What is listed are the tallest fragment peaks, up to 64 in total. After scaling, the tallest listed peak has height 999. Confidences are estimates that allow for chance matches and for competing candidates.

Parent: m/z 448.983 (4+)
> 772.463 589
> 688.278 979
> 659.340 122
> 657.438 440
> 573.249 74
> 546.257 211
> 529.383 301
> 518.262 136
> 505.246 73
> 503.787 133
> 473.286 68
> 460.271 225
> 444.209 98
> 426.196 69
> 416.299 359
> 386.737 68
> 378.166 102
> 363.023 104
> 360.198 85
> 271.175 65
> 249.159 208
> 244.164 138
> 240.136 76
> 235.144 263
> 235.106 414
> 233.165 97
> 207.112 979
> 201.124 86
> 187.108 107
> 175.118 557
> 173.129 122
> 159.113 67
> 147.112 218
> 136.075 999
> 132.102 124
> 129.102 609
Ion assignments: internal VS-CO at 159.11; y1 at 175.12; internal VS at 187.11; internal SF-CO at 207.11; internal SF at 235.11; y6++ at 386.74; y3 at 416.30; b4-H2O at 426.20; b4 at 444.21; y7++ at 460.27; y8++ at 503.79; y4 at 529.38; b5 at 573.25; y5 at 657.44; b6 at 688.28; y6 at 772.46
Putative peptide: KGEEEDVSFDQILKR
P(correct): 0.99
Chemical formula: C77H125N21O28
Explained intensity: 58%
Protein's organism: Plasmodium berghei

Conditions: Proteins were subjected to digestion with trypsin. The data come from Q Exactive Plus.